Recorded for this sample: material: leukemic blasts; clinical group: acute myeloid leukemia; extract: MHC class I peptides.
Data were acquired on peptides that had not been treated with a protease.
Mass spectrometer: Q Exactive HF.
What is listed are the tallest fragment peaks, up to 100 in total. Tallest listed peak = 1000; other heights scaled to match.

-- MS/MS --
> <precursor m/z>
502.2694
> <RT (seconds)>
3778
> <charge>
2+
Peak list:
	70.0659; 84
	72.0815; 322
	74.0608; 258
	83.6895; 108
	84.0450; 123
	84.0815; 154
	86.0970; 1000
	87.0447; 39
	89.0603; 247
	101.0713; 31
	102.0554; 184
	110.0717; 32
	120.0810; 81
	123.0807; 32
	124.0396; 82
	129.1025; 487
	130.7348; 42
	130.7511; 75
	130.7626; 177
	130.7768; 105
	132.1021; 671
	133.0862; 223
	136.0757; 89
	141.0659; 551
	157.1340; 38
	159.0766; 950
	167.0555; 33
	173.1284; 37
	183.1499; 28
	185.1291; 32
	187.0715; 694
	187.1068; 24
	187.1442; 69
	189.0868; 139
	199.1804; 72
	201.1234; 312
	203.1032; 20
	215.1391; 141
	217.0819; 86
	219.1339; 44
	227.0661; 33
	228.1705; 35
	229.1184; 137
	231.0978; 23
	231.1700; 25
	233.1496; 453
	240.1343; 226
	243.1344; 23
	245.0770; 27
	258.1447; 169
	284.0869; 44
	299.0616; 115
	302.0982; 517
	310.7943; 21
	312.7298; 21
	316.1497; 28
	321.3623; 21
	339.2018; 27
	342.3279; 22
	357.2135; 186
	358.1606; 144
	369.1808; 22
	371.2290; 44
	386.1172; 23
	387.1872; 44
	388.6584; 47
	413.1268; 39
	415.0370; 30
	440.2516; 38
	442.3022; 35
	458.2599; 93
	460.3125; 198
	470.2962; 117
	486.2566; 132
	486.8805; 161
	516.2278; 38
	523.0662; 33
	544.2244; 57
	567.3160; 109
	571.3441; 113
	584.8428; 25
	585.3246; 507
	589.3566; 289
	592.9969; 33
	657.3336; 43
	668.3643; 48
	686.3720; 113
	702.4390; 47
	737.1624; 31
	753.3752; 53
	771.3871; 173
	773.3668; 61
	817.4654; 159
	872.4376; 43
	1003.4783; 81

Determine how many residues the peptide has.
Length: 9 residues.

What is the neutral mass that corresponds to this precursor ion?
Taking the proton mass 1.00728 off the m/z and then multiplying by 2 gives 1002.524 Da.

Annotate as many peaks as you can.
72.0815 (imm V), 74.0608 (imm T), 84.0450 (imm E-H2O), 84.0815 (imm K-NH3), 86.0970 (imm L/I), 102.0554 (imm E), 132.1021 (y1+), 159.0766 (a2+), 173.1284 (internal VT-CO), 187.0715 (b2+), 201.1234 (internal VT), 215.1391 (y2-H2O+), 217.0819 (internal ED-CO), 227.0661 (internal ED-H2O), 228.1705 (internal KV), 229.1184 (internal DL), 233.1496 (y2+), 240.1343 (internal EK-H2O), 243.1344 (internal LE), 245.0770 (internal ED), 258.1447 (internal EK), 284.0869 (b3-H2O+), 302.0982 (b3+), 339.2018 (internal EKV-H2O), 357.2135 (internal EKV), 358.1606 (internal EDL), 371.2290 (internal LEK), 442.3022 (y4-H2O+), 458.2599 (internal EKVT), 460.3125 (y4+), 470.2962 (internal LEKV), 486.2566 (internal DLEK), 516.2278 (a5+), 544.2244 (b5+), 571.3441 (y5-H2O+), 589.3566 (y5+), 702.4390 (y6+), 753.3752 (b7-H2O+), 771.3871 (b7+), 817.4654 (y7+), 872.4376 (b8+)

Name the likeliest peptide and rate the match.
GEDLEKVTL [near certain, 99%]

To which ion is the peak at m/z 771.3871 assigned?
m/z 771.3871 corresponds to b7+, i.e. the first 7 residues (GEDLEKV), charge 1+.